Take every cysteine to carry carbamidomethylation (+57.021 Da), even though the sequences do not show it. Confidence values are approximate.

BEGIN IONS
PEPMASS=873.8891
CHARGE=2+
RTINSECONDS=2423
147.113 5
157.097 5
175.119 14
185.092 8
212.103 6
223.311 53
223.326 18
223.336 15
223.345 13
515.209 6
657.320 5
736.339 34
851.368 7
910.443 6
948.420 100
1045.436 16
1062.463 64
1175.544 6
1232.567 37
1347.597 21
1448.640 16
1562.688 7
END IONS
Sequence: SPNTDGINPDSCTNVR
Match confidence: very strong, 99%
Lower-ranked matches: none
Calculated monoisotopic mass: 1745.7639 Da
Precursor error: -0.1 ppm
Explained intensity: 75%
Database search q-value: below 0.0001
Source protein: Polygalacturonase (KK1_018835, A0A151TB38)
Organism: Cajanus cajan
Precursor neutral mass: 1745.764 Da
Order not fixed by the main ion series: S1-P2, S11-V15
Fragment annotation: 948.420: y8 | 1062.463: y9 | 1232.567: y11 | 736.339: y6 | 1347.597: y12 | 1448.640: y13 | 1045.436: y9-NH3 | 175.119: y1 | 185.092: b2 | 851.368: y7 | 1562.688: y14 | 1175.544: y10 | 212.103: internal PN | 515.209: b5 | 157.097: a2

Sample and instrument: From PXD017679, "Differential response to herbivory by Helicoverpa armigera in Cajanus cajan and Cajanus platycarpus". The sample originates from Cajanus cajan. Leaf proteomes of pod borer susceptible Cajanus cajan and resistant wild relative Cajanus platycarpus are compared after Helicoverpa armigera herbivory. The design likely includes control and herbivore-fed leaves at time points such as 96 h. Sample conditions: material: leaf. Digestion of the proteins employed trypsin. MS instrument: Q Exactive HF.